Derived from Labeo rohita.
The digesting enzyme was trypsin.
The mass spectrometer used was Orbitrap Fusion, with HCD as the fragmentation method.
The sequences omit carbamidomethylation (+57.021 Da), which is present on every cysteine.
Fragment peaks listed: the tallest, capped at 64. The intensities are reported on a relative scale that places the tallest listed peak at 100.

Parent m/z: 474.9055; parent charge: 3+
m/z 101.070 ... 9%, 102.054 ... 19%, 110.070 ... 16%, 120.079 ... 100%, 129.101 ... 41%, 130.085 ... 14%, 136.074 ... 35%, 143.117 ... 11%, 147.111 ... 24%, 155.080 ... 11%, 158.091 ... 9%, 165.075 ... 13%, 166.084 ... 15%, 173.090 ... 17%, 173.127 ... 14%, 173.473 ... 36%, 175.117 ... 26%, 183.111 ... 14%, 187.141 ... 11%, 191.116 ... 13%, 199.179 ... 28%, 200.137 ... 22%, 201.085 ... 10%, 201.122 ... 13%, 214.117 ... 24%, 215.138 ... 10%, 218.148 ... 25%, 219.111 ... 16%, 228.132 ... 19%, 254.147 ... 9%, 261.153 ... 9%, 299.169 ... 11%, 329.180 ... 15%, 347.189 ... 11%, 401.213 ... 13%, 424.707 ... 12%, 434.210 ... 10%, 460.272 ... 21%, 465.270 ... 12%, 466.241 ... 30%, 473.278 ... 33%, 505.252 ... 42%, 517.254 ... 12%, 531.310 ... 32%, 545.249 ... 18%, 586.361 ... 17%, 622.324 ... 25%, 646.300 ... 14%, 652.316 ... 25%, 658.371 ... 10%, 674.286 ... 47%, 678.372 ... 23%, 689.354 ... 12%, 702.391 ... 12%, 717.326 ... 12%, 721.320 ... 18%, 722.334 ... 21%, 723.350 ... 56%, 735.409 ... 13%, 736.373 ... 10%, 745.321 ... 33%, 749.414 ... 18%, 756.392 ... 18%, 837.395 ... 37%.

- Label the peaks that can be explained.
  120.08 -> immonium F | 674.29 -> b6 | 129.10 -> y1-H2O | 745.32 -> b7 | 531.31 -> y5 | 466.24 -> y9-H2O++ | 218.15 -> y2 | 147.11 -> y1 | 678.37 -> y6 | 200.14 -> y2-H2O | 460.27 -> y4 | 102.05 -> immonium E | 749.41 -> y7 | 545.25 -> b5 | 173.09 -> b3++ | 329.18 -> y3-H2O | 130.09 -> y1-NH3 | 201.12 -> y2-NH3 | 517.25 -> a5 | 717.33 -> a7 | 347.19 -> y3

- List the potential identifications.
  MRGEAEAFALEAK
Certainty: 99%
Alternatives: -

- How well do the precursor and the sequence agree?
  Error in ppm: -1.8 (calculated m/z 474.9064).